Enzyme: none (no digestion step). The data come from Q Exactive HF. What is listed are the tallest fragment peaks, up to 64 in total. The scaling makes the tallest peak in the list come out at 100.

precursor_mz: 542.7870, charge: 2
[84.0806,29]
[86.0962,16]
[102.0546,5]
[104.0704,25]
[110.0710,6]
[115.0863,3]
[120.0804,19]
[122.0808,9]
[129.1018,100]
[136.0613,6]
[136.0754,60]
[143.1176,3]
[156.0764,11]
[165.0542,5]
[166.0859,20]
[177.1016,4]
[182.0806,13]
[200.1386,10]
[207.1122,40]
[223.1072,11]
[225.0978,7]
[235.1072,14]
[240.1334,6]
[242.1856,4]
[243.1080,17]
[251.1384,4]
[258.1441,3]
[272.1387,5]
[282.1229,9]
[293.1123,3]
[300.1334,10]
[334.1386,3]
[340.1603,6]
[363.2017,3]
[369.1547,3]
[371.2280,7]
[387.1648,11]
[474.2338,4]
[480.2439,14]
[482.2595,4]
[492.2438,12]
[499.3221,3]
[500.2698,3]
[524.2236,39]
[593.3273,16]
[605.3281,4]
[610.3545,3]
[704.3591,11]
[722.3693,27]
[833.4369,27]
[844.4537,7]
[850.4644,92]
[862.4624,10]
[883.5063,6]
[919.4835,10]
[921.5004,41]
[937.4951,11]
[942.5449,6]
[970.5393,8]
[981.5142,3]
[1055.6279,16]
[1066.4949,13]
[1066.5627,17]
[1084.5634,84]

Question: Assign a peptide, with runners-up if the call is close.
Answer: YAKELKEGF - 99%

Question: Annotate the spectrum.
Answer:
850.4644,y7
1084.5634,parent
136.0754,imm Y
921.5004,y8
207.1122,a2
84.0806,imm K-NH3
722.3693,y6
833.4369,y7-NH3
166.0859,y1
120.0804,imm F
593.3273,y5
86.0962,imm L/I
480.2439,y4
235.1072,b2
492.2438,b4
223.1072,y2
704.3591,y6-H2O
200.1386,internal AK
862.4624,b7
919.4835,b8
371.2280,internal KEL
844.4537,b7-H2O
240.1334,internal KE-H2O
102.0546,imm E
242.1856,internal LK
605.3281,b5
474.2338,b4-H2O
500.2698,internal ELKE
334.1386,y3-H2O
363.2017,b3
499.3221,internal KELK
258.1441,internal KE